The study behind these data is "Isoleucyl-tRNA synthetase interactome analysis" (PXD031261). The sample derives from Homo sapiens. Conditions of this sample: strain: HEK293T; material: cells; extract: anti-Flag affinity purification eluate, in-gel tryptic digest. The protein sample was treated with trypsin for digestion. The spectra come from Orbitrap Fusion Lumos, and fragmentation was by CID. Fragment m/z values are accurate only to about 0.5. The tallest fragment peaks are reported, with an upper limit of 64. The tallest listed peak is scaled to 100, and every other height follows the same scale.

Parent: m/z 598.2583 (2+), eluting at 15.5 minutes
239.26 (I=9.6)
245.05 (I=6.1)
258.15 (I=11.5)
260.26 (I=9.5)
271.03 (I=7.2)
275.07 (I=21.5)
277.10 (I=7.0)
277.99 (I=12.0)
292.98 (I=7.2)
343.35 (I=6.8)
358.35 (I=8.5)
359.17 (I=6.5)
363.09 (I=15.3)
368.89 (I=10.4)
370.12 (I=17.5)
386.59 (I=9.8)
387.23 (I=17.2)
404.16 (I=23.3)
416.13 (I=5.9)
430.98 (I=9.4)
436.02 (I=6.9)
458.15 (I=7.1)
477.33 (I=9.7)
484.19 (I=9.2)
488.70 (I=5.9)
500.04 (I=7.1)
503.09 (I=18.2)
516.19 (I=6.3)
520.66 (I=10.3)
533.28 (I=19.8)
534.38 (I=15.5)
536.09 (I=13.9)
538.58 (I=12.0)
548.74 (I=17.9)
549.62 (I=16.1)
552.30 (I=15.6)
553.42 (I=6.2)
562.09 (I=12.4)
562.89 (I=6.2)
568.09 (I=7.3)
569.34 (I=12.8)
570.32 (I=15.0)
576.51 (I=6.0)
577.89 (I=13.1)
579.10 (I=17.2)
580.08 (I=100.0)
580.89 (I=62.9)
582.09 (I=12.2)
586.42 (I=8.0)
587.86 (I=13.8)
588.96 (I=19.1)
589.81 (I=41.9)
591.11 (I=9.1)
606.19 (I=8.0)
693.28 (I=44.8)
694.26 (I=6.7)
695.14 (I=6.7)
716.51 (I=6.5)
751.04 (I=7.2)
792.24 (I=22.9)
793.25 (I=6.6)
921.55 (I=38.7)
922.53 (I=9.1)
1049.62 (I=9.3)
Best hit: NC[Carbamidomethyl]EVC[Carbamidomethyl]GSEIK
ID confidence: near certain, 99%
PTMs: carbamidomethylation on C2 and carbamidomethylation on C5; Calculated mass: 1194.5009 Da; Precursor error: +1.0 ppm; Backbone bonds with an ion: 5 of 9; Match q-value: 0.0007; Taxon: Homo sapiens; Observed mass: 1194.502 Da
Fragment matches: 693.28 y6, 921.55 y8, 404.16 b3, 792.24 y7, 275.07 b2, 533.28 y5, 503.09 b4, 258.15 b2-NH3 or y5-H2O++, 260.26 y2, 922.53 y8 isotope, 458.15 y4-H2O, 694.26 y6 isotope, 793.25 y7 isotope, 516.19 y5-NH3